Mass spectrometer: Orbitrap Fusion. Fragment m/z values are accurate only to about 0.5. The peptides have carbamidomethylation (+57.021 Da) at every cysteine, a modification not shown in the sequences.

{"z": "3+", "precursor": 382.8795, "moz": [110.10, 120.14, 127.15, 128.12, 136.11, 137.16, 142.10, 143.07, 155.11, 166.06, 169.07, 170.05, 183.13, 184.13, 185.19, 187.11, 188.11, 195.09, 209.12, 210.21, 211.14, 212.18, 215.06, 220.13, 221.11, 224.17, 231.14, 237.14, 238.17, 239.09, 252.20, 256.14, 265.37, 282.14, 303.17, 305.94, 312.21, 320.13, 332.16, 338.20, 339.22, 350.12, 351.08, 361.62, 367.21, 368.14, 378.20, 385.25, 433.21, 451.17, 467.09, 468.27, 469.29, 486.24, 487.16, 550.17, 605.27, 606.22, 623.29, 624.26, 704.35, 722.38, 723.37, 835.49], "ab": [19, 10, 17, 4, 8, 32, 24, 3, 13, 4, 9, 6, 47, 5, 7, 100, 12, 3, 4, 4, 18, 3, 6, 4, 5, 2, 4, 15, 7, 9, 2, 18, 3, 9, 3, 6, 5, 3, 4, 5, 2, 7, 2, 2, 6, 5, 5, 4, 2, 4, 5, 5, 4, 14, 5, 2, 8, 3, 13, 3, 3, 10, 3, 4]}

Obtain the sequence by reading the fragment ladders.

Precursor m/z 382.8795, charge 3+, neutral mass 1145.617 Da.

Reading from the C-terminal end, the y series starts at water plus a proton (19.018):
y? 155.11: +136.09 = a gap, not read here
y? 256.14: +101.03 = T
y? 385.25: +129.11 = E
y? 486.24: +100.99 = T
y? 623.29: +137.05 = H
y? 722.38: +99.09 = V
y? 835.49: +113.11 = L/I
Whole peptide (MH+) minus the last y ion: 311.13 = a gap, not read here

Combined: {311.13}LVHTET{136.09}. These steps give only the mass of each gap. Leu and Ile weigh the same, so both are written L.

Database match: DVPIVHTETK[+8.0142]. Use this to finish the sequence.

Gap 311.13 -> DVP (311.148)
Gap 136.09 -> K[+8.0142] (136.109)
Calculated mass 1145.617 Da; observed 1145.617 Da.

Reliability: 99%
Matched peaks: a2 at 187.11, y1-H2O at 137.16, immonium H at 110.10, y2 at 256.14, y4 at 486.24, y5 at 623.29, y1 at 155.11, y6 at 722.38, y2-NH3 at 239.09, y3-H2O at 367.21, b2 at 215.06, y4 iso1 at 487.16, y7 at 835.49, y3 at 385.25, y5 iso1 at 624.26, y6 iso1 at 723.37